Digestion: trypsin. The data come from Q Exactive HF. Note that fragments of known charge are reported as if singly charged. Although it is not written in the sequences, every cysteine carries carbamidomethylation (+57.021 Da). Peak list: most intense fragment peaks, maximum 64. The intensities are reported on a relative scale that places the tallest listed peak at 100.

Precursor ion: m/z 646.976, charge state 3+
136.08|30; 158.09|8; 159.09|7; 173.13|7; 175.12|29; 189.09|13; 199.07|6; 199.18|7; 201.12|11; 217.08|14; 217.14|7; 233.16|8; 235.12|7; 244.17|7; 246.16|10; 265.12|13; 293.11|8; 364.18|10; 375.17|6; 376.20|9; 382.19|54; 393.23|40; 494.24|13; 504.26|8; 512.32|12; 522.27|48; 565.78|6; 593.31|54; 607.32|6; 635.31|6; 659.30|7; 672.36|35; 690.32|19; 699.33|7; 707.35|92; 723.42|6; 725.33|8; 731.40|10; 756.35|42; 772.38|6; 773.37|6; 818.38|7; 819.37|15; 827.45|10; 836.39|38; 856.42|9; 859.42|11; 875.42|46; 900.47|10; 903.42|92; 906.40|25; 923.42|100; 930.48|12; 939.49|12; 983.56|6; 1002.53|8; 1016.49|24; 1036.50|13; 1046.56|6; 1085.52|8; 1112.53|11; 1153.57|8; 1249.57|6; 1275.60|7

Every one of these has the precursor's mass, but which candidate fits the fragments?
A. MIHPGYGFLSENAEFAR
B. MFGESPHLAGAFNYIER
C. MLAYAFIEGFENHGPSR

A, that is, MIHPGYGFLSENAEFAR.

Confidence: 99%
Peak labels:
y1	175.12
y2	246.16
y3	393.23
y4	522.27
y5	593.31
y6	707.35
y7	836.39
y8	923.42
y9	1036.50
b3	382.19
b6	699.33
b7	756.35
b8	903.42
b9	1016.49
y1-NH3	158.09
y3-NH3	376.20
y6-NH3	690.32
y7-H2O	818.38
y7-NH3	819.37
y8-NH3	906.40
b3-H2O	364.18
b10-H2O	1085.52
a2	217.14
a8	875.42
int. LS-CO	173.13
int. SE-CO	189.09
int. SE-H2O	199.07
int. LS	201.12
int. SE	217.08
int. HP	235.12
int. PGYG	375.17
imm. Y	136.08